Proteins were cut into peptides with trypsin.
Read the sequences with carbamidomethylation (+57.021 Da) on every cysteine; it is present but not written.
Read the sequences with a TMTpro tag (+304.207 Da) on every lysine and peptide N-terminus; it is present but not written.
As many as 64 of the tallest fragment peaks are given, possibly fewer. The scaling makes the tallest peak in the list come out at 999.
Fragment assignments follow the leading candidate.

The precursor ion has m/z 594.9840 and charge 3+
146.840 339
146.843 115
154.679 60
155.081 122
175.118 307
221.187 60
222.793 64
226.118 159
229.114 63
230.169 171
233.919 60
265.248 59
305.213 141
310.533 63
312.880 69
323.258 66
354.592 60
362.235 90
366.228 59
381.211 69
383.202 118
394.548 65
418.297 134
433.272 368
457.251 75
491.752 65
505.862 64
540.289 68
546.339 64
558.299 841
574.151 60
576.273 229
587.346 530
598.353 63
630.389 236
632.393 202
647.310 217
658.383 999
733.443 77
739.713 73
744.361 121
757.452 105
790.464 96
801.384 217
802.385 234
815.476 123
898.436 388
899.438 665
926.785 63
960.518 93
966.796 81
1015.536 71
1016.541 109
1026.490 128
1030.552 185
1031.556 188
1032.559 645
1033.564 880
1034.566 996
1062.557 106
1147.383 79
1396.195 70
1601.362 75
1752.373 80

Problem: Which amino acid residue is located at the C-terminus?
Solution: Residue: arginine (R).

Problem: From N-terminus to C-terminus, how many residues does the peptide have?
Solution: Its length is 18 residues.

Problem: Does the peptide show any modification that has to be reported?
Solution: No, nothing to report.

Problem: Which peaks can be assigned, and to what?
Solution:
y1 +R: 175.118
y6: 576.273
y7 +A: 647.310
y8 +P: 744.361
y9 +G: 801.384
y10 +P: 898.436
y12 +GA: 1026.490
b1 +G: 362.235
b2 +A: 433.272
b4 +PG: 587.346
b5 +A: 658.383
b6 +V: 757.452
a5: 630.389
APG internal: 226.118
cleaved tag: 305.213

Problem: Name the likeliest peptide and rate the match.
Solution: GAPGAVGAPGPAGATGDR
How sure: near certain, 99%

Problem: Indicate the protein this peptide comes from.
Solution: Collagen alpha-2(I) chain (COL1A2, P08123), residues 676 to 693.

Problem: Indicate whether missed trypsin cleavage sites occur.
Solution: Zero.

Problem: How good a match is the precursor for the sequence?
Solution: The deviation from the calculated m/z of 594.9854 is -2.4 ppm.

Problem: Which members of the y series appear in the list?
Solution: y1, y6, y7, y8, y9, y10 and y12.